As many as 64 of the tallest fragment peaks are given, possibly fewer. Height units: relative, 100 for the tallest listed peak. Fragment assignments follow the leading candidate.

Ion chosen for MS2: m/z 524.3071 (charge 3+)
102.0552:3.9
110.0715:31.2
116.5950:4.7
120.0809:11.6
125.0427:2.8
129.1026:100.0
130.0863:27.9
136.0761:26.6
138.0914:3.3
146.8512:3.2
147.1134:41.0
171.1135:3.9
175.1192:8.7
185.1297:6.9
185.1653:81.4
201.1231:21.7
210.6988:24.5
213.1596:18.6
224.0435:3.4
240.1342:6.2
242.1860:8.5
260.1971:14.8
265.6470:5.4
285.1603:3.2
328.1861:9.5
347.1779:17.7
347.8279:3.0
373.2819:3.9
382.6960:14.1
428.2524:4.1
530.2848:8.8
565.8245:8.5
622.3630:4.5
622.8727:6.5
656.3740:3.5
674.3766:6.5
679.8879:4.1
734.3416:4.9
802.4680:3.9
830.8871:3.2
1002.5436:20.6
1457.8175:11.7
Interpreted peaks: 147.1134 is y1 +K, 260.1971 is y2 +L, 373.2819 is y3 +I, 674.3766 is y6 +GED, 802.4680 is y7 +K, 1002.5436 is y9 +AE, 565.8245 is y10²⁺ +K, 622.3630 is y11²⁺ +I, 679.8879 is y12²⁺ +D, 1457.8175 is y13 +V, 213.1596 is b2 +IV, 328.1861 is b3 +D, 656.3740 is b12²⁺, 129.1026 is y1-H2O, 130.0863 is y1-NH3, 242.1860 is y2-H2O, 185.1653 is a2, 428.2524 is internal-DIKA, 102.0552 is imm E
Candidate peptides:
  IVDIKAEKGEDILK | firm, 99%
Formula: C70H123N17O23 | Monoisotopic mass: 1569.8978 Da | Cleavages seen: 10 of 13 | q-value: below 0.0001 | From protein: Aminopeptidase AmpS (ampS, P39762) | Organism: Bacillus subtilis | Observed mass: 1569.899 Da | Order not shown by the fragments: A6-E7, G9-D11

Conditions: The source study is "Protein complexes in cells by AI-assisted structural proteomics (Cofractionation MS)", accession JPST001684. Organism of origin: Bacillus subtilis subsp. subtilis str. 168. The sample: strain: 168. Enzymatic digestion was performed using trypsin. Acquisition was done on Q Exactive.